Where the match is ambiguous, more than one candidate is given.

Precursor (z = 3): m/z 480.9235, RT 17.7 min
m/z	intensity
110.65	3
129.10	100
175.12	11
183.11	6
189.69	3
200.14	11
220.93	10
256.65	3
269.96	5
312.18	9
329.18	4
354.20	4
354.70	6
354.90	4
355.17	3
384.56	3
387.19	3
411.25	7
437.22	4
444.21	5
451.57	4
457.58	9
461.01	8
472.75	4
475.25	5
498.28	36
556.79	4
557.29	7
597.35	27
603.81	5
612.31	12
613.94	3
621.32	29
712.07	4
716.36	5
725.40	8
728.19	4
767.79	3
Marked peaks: 498.28 -> y4; 621.32 -> y11^2+; 597.35 -> y5; 612.31 -> y11-18^2+; 175.12 -> y1; 200.14 -> b2; 312.18 -> y2; 725.40 -> y6; 411.25 -> y3; 183.11 -> b2-17; 354.70 -> y6-17^2+; 475.25 -> parent-17^3+; 444.21 -> b4; 716.36 -> b7; 329.18 -> b3; 354.20 -> y6-18^2+; 556.79 -> y10^2+
Candidate peptides:
#1 AKEDGSKQVSVHR	confident
Modifications: none
Explained intensity: 49%
Backbone bonds with an ion: 9 of 12
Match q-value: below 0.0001
Precursor neutral mass: 1439.749 Da

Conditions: The study's record names Homo sapiens and Mus musculus. The digest was prepared with trypsin. Source instrument: Q Exactive.